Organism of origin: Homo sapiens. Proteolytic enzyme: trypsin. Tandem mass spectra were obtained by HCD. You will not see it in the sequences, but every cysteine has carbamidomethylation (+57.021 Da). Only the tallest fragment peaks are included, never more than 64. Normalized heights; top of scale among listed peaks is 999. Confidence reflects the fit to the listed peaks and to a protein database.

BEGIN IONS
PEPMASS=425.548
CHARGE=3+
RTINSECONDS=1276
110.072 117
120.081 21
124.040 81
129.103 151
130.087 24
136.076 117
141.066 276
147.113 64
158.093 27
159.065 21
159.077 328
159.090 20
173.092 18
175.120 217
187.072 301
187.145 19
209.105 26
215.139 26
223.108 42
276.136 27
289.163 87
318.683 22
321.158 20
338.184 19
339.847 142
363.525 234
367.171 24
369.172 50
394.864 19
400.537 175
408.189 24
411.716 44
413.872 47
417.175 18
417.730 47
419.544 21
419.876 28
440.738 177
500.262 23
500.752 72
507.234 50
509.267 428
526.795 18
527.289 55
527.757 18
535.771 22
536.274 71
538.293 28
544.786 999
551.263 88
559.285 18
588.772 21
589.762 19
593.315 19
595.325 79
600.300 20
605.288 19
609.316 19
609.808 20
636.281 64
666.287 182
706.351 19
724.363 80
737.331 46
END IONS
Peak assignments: 175.120: y1+ +R, 338.184: y2+ +Y, 538.293: y4+ +LS, 595.325: y5+ +G, 724.363: y6+ +E, 440.738: y7++ +R, 509.267: y8++ +H, 339.847: y8+++, 544.786: y9++ +A, 363.525: y9+++, 609.316: y10++ +E, 187.072: b2+ +GE, 551.263: b5+ +AHR, 276.136: b5++, 737.331: b7+ +EG, 369.172: b7++, 158.093: y1-NH3+, 321.158: y2-NH3+, 408.189: y3-NH3+, 289.163: y5-H2O++, 706.351: y6-H2O+, 500.262: y8-H2O++, 500.752: y8-NH3++, 536.274: y9-NH3++, 600.300: y10-H2O++, 159.077: a2+, 419.544: precursor-H2O+++, 419.876: precursor-NH3+++, 209.105: internal-AH, 110.072: H immonium, 136.076: Y immonium
Proposed sequence: GEAHREGLSYR
Reliability: firm
Modified residues: none
Formula: C53H83N19O18
Cleavages seen: 9 of 10
Source protein: Inhibitory synaptic factor 2A (INSYN2A, Q6ZSG2)
Residues: 389-399
Organism: Homo sapiens
Neutral mass: 1273.622 Da